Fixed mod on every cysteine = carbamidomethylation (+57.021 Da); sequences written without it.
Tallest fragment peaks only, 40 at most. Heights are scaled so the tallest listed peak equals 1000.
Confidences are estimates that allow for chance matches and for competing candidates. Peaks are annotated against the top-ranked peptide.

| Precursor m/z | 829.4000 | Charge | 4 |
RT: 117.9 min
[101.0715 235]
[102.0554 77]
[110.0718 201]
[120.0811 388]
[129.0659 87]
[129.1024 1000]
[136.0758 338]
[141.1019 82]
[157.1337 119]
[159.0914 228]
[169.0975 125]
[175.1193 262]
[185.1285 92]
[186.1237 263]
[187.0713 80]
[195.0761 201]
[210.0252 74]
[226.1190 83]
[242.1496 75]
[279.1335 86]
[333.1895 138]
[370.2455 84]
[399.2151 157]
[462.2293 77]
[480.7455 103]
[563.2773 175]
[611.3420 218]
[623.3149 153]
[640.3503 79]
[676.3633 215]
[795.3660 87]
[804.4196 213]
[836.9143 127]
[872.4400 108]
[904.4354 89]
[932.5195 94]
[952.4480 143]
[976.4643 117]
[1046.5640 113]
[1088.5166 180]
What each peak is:
ion	m/z
y1 +R	175.1193
y3 +GT	333.1895
y4 +E	462.2293
y5 +T	563.2773
y6 +L	676.3633
y7 +Q	804.4196
y8 +K	932.5195
y9 +N	1046.5640
y16++	976.4643
b4	370.2455
b3-H2O++	141.1019
imm. Q	101.0715
imm. E	102.0554
imm. F	120.0811
Suggested sequence: LGKADETKDEQFEQCVQNFNKQLTEGTR selected as M+1 [90%]
Modifications: only the fixed ones; Monoisotopic mass: 3312.5681 Da; Cleavages seen: 10 of 27; Source protein: Myc box-dependent-interacting protein 1 (BIN1, O00499); Taxon: Homo sapiens

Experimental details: The biological source of the sample is Homo sapiens. Experimental condition: material: peripheral blood mononuclear cells; treatment: inflammatory stimulation; extract: cytoplasmic protein fraction; method: Q Exactive, shotgun LC-MS/MS. Protease used: trypsin. Dissociation method: HCD.